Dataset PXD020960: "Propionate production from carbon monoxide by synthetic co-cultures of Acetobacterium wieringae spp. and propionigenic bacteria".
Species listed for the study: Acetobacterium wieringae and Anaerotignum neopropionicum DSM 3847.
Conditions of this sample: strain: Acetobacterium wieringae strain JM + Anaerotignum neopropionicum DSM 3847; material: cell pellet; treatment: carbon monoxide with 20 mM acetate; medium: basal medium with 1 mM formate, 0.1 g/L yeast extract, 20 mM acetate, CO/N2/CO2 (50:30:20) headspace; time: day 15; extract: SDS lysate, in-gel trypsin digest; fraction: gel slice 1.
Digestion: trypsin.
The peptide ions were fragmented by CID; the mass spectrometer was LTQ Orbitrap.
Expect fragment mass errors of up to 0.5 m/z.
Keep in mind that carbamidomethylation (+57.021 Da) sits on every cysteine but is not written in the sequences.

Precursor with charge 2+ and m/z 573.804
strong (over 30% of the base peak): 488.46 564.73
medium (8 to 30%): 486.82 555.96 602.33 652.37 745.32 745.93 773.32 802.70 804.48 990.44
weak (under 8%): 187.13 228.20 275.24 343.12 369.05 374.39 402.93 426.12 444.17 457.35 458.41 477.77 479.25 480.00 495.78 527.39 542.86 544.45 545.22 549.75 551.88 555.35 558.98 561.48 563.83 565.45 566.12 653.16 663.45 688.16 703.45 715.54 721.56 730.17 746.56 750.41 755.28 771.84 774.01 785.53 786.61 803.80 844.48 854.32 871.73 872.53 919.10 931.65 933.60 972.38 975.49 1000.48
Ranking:
1. GVGETTDIVQK, probability 99%
Modifications: none; Elemental formula: C48H83N13O19; Bond coverage: 7 of 10; Protein match: Histidine--tRNA ligase (hisS, A0A136WDP9); Protein positions: 52-62; Neutral mass: 1145.593 Da
Peak labels:
275.24: y2
343.12: b4
374.39: y3
402.93: y7 2+
426.12: b5-H2O
486.82: y9-H2O 2+
495.78: y9 2+
545.22: b6
564.73: precursor-H2O 2+
602.33: y5
703.45: y6
745.32: a8
773.32: b8
804.48: y7
854.32: b9-H2O
990.44: y9
1000.48: b10